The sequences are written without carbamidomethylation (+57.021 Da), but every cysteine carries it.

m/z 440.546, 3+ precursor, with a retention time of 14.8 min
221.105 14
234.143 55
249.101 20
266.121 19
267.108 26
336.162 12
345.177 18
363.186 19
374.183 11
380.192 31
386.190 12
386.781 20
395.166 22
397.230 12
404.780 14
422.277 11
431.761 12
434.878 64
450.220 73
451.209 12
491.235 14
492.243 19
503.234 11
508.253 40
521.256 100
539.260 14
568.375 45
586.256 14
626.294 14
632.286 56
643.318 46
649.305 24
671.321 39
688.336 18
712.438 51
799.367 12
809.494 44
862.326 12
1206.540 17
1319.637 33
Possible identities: {"LEHQYQASESK": "99%"}
Modified residues: none | Chemical formula: C56H86N16O21 | Calculated monoisotopic mass: 1318.6153 Da | Share of listed intensity explained: 61% | Cleavages seen: 9 of 10 | Residues the ladder does not order: S10-K11
Peak annotations: 234.143 (y2) | 363.186 (y3) | 450.220 (y4) | 521.256 (y5) | 649.305 (y6) | 539.260 (y9++) | 1206.540 (y10) | 380.192 (b3) | 508.253 (b4) | 671.321 (b5) | 336.162 (b5++) | 799.367 (b6) | 345.177 (y3-H2O) | 632.286 (y6-NH3) | 643.318 (a5) | 434.878 (prec-NH3+++) | 267.108 (internal-EH) | 395.166 (internal-EHQ)

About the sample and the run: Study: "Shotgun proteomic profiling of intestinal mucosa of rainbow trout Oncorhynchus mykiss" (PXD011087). The specimen is from Oncorhynchus mykiss. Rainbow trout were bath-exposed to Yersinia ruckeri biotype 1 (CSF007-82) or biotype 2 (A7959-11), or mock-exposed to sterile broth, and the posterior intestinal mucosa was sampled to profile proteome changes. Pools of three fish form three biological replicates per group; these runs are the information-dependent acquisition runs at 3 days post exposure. Proteolysis was carried out with trypsin. Measurements were performed with TripleTOF 5600 as the instrument.